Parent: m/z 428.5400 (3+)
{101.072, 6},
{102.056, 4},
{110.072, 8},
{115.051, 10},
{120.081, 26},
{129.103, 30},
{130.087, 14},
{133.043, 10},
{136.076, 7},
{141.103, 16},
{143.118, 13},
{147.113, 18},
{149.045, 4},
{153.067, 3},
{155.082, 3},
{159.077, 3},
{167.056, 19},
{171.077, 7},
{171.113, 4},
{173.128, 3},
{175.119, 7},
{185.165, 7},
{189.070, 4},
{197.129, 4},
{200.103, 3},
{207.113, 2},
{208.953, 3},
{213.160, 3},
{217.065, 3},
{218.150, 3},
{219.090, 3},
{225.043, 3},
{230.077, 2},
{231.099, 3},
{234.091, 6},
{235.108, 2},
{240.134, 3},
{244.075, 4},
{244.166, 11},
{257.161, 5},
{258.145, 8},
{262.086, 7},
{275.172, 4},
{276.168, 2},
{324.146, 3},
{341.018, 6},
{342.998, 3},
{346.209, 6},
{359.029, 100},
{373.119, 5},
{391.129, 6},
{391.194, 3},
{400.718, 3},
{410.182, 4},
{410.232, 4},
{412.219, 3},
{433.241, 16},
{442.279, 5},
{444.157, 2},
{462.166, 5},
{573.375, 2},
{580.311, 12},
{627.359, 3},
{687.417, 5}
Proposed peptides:
1. C(+57.02)TEAK(+114.04)FSAQK: secure
PTMs: carbamidomethylation on C1 and a diglycine remnant of ubiquitin on K5
Chemical formula: C53H86N16O19S
Precursor mass error: +0.5 ppm
Share of listed intensity explained: 38%
Bonds covered: 8 of 9
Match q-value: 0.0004
Neutral mass: 1282.598 Da
Order not shown by the fragments: C1-T2
Fragment assignments:
{101.072, 6} "immonium Q",
{102.056, 4} "immonium E",
{110.072, 8} "?",
{115.051, 10} "?",
{120.081, 26} "immonium F",
{129.103, 30} "y1-H2O+",
{130.087, 14} "y1-NH3+",
{133.043, 10} "a1+",
{136.076, 7} "?",
{141.103, 16} "?",
{143.118, 13} "?",
{147.113, 18} "y1+",
{149.045, 4} "?",
{153.067, 3} "?",
{155.082, 3} "?",
{159.077, 3} "?",
{167.056, 19} "?",
{171.077, 7} "?",
{171.113, 4} "?",
{173.128, 3} "?",
{175.119, 7} "?",
{185.165, 7} "?",
{189.070, 4} "?",
{197.129, 4} "?",
{200.103, 3} "?",
{207.113, 2} "?",
{208.953, 3} "?",
{213.160, 3} "?",
{217.065, 3} "?",
{218.150, 3} "?",
{219.090, 3} "?",
{225.043, 3} "?",
{230.077, 2} "?",
{231.099, 3} "?",
{234.091, 6} "a2+",
{235.108, 2} "?",
{240.134, 3} "?",
{244.075, 4} "b2-H2O+",
{244.166, 11} "?",
{257.161, 5} "y2-H2O+",
{258.145, 8} "y2-NH3+",
{262.086, 7} "b2+",
{275.172, 4} "y2+",
{276.168, 2} "?",
{324.146, 3} "?",
{341.018, 6} "?",
{342.998, 3} "?",
{346.209, 6} "y3+",
{359.029, 100} "?",
{373.119, 5} "b3-H2O+",
{391.129, 6} "b3+",
{391.194, 3} "?",
{400.718, 3} "?",
{410.182, 4} "?",
{410.232, 4} "?",
{412.219, 3} "?",
{433.241, 16} "y4+",
{442.279, 5} "?",
{444.157, 2} "b4-H2O+",
{462.166, 5} "b4+",
{573.375, 2} "?",
{580.311, 12} "y5+",
{627.359, 3} "?",
{687.417, 5} "?"

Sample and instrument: Biological source: Homo sapiens. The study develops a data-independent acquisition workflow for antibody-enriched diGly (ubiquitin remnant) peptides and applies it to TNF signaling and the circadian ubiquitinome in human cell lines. Peptides were produced with trypsin as the protease. Note that the data were acquired on Q Exactive with HCD fragmentation.